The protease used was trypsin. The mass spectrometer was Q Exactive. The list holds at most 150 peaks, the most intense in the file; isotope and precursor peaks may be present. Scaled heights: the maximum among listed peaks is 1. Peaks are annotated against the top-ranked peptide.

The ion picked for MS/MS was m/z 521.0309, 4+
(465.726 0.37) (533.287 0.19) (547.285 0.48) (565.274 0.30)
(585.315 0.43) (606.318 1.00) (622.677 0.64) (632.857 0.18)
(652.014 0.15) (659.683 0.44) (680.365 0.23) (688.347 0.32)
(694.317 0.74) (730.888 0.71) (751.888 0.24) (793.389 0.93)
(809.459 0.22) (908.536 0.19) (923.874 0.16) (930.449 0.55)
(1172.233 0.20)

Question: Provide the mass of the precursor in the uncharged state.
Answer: 2080.094 Da. Working: subtract the proton mass 1.00728 from the m/z, then multiply by 4.

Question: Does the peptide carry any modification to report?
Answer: Negative.

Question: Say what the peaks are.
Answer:
y4	565.274
y5	694.317
y6	793.389
y7	930.449
y7++	465.726
y10++	606.318
y12++	751.888
y13+++	547.285
y15+++	622.677

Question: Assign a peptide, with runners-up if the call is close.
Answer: SQILHKYPALHVEENFR (confidence 99%)

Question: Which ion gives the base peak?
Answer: Assignment for m/z 606.318: y10++, i.e. the last 10 residues (PALHVEENFR), charge 2+.

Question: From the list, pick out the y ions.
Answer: y4, y5, y6, y7, y10, y12, y13 and y15.